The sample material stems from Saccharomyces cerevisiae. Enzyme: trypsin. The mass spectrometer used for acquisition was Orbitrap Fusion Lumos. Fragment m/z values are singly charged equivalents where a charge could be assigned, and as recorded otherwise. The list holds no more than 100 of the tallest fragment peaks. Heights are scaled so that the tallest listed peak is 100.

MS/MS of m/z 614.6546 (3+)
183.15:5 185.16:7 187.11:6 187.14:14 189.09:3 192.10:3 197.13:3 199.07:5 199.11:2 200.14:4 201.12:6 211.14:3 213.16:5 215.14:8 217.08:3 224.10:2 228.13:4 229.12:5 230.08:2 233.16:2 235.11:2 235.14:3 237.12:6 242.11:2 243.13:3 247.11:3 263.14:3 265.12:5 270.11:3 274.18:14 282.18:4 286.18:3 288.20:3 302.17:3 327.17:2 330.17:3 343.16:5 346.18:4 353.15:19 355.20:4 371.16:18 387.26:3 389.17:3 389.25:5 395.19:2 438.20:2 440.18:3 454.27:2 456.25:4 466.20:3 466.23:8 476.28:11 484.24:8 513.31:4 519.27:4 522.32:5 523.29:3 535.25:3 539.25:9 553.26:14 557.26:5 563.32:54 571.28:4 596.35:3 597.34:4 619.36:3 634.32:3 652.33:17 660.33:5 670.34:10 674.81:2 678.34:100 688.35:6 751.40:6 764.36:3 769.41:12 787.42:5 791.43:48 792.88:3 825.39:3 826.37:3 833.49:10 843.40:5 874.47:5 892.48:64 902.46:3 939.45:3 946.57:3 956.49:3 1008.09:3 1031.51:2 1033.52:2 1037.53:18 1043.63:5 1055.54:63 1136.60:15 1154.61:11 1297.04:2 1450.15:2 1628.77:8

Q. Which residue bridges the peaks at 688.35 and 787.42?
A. For a gap of 99.07, the match is valine (V), with residue mass 99.07.

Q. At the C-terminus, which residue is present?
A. R, arginine.

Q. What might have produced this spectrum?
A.
1. ESATLSVVYTLDSSTLR	99%

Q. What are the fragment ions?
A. 678.34 is y6 | 892.48 is y8 | 1055.54 is y9 | 563.32 is y5 | 791.43 is y7 | 1037.53 is y9-H2O | 371.16 is b4-H2O | 1136.60 is y10-H2O | 187.14 is internal TL-CO | 769.41 is b8-H2O | 476.28 is y4 | 1154.61 is y10 | 670.34 is b7-H2O | 484.24 is b5-H2O | 215.14 is internal TL | 187.11 is internal SV | 201.12 is internal LS | 688.35 is b7 | 237.12 is internal YT-CO | 229.12 is internal LD | 660.33 is y6-H2O | 199.07 is b2-H2O | 265.12 is internal YT | 389.25 is y3 | 787.42 is b8 | 874.47 is y8-H2O | 519.27 is y9-H2O 2+ | 571.28 is b6-H2O | 247.11 is internal YT-H2O | 263.14 is internal VY | 330.17 is internal TLD | 286.18 is internal ATL | 302.17 is internal TLS | 270.11 is b3-H2O | 288.20 is y2 | 189.09 is a2 | 197.13 is internal TL-H2O | 235.14 is internal VY-CO | 389.17 is b4 | 217.08 is b2 | 1033.52 is b10-H2O

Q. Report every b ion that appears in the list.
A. b2, b4, b7 and b8.